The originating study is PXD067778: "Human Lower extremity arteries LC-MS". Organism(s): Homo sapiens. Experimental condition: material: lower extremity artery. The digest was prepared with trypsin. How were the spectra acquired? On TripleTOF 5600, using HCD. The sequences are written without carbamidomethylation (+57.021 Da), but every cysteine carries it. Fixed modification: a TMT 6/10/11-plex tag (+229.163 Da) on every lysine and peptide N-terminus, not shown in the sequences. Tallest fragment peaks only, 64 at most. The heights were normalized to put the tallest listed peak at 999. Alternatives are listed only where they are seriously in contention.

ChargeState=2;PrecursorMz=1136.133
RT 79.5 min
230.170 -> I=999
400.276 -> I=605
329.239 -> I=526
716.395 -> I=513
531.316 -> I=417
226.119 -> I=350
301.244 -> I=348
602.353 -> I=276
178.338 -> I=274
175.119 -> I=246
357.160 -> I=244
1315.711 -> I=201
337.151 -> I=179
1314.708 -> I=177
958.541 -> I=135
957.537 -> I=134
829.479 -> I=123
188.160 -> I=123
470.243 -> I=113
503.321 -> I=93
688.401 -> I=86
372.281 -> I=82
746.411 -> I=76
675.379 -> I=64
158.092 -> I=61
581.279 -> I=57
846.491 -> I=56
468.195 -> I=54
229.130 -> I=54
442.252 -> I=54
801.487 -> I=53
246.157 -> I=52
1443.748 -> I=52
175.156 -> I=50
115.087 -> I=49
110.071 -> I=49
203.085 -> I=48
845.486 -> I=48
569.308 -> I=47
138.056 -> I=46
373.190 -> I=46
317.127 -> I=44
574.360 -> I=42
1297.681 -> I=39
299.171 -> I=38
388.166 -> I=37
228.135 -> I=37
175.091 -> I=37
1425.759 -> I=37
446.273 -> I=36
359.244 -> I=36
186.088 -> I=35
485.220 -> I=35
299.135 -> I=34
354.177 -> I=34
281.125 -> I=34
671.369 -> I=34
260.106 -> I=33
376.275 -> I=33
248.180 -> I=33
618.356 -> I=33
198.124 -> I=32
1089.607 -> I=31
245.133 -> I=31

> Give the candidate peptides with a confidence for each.
VAMANIQPQMLVAGATSIAR (confidence 99%)

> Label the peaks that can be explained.
158.09: y1-17
175.09: int. AM-28
175.12: y1
186.09: int. AN
198.12: int. QP-28
203.09: int. AM
226.12: int. QP
228.14: int. NI
229.13: y2-17
230.17: tag ion
245.13: int. ML
246.16: y2
260.11: int. QM
299.17: int. ANI
301.24: a1
317.13: int. MAN
329.24: b1
354.18: int. QPQ
357.16: int. PQM
359.24: y3
372.28: a2
373.19: int. QML
388.17: int. AMAN
400.28: b2
446.27: y4
470.24: int. PQML
485.22: int. QPQM
503.32: a3
531.32: b3
569.31: int. PQMLV
574.36: a4
602.35: b4
618.36: y6
675.38: y7
688.40: a5
716.40: b5
746.41: y8
801.49: a6
829.48: b6
845.49: y9
957.54: b7
958.54: b7 iso1
1089.61: y11
1297.68: y13-17
1314.71: y13
1315.71: y13 iso1
1425.76: y14-17